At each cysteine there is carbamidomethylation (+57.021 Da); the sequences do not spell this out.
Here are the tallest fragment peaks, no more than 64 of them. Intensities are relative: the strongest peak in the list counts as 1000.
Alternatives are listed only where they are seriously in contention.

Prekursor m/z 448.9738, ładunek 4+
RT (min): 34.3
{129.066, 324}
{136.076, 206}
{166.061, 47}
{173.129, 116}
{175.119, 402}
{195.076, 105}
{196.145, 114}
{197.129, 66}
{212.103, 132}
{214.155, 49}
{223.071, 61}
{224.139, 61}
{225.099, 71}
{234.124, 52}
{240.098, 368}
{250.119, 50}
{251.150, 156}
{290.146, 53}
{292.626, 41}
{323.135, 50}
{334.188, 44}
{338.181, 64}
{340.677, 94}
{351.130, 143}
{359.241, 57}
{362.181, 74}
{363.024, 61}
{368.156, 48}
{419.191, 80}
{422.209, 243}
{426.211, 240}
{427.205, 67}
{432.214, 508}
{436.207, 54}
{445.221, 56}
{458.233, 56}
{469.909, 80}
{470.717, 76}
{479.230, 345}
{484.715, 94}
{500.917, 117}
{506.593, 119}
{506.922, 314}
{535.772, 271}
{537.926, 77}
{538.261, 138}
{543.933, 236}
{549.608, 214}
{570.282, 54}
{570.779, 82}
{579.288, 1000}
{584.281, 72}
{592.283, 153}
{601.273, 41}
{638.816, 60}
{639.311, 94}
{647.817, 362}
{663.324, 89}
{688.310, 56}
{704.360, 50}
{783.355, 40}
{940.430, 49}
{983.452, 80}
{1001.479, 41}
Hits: {"EQQLHSLNYAYRDR": 0.99}
Formula: C77H117N25O25 | Monoisotopic mass: 1791.8652 Da | Explained intensity: 57% | Bonds covered: 9 of 13 | Species: Mycobacterium tuberculosis | Observed mass: 1791.866 Da | Order taken from the database: E1-Q3, A10-R12
Matched peaks:
136.076,Y immonium
175.119,y1
225.099,int HS
240.098,b2-H2O
251.150,int LH
290.146,y2
338.181,int LHS
340.677,y5++
368.156,b3-H2O
422.209,y6++
432.214,y10+++
469.909,y11+++
470.717,y7-NH3++
479.230,y7++
535.772,y8++
570.282,y9-H2O++
570.779,y9-NH3++
579.288,y9++
584.281,b10-NH3++
592.283,y4-NH3
638.816,y10-H2O++
639.311,y10-H2O++ M+1
647.817,y10++
663.324,y5-NH3
704.360,y11++
940.430,y7-NH3

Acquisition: Organism(s): Mycobacterium tuberculosis TBR27. The sample: material: inner membrane domain fraction; medium: Middlebrook 7H9 with OADC. Protein digestion was performed with trypsin. Instrument used: Q Exactive.